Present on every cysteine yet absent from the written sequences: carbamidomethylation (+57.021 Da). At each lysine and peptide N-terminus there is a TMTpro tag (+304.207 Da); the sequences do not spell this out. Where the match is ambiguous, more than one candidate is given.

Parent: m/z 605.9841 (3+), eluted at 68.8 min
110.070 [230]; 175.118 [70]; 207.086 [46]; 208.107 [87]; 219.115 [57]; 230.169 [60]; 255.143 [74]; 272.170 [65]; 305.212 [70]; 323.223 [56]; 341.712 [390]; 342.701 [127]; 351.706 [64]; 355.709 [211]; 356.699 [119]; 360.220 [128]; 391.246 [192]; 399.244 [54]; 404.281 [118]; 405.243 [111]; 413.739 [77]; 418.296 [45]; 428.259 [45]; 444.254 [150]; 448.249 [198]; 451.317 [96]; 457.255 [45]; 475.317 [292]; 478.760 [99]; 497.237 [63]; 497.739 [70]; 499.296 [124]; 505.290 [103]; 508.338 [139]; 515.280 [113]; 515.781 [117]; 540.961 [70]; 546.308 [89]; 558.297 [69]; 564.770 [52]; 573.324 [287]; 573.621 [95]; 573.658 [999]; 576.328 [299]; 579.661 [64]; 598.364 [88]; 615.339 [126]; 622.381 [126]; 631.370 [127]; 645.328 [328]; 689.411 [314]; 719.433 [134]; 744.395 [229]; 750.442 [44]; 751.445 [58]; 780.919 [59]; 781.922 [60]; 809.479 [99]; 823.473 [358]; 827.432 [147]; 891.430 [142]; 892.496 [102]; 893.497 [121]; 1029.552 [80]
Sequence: AEAIHS[+79.9663]PQVAGVPR
Match probability: 0.99
Formula: C70[13C]7H128N21[15N]2O25P; Mass error: -3.3 ppm; Backbone bonds with an ion: 10 of 13; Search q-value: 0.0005; Cleavage: one end was not made by the enzyme; Stretches of unproven order: A1-E2, P7-Q8, G11-V12
Identified fragments:
110.070: immonium H
175.118: y1+
255.143: y2-NH3+
272.170: y2+
305.212: whole tag
413.739: b5++
428.259: y4+
448.249: b6-H3PO4++
497.237: b6++
497.739: b6++ M+1
499.296: y5+
505.290: b2+
515.280: y10-H3PO4++
515.781: y10-H3PO4++ M+1
573.324: precursor-H3PO4+++
576.328: b3+
598.364: y6+
689.411: b4+
823.473: y8+
892.496: y9-H3PO4+
1029.552: y10-H3PO4+

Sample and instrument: Recorded for this sample: fraction: 6. The peptides come from proteins digested with trypsin. Fragmentation method: HCD.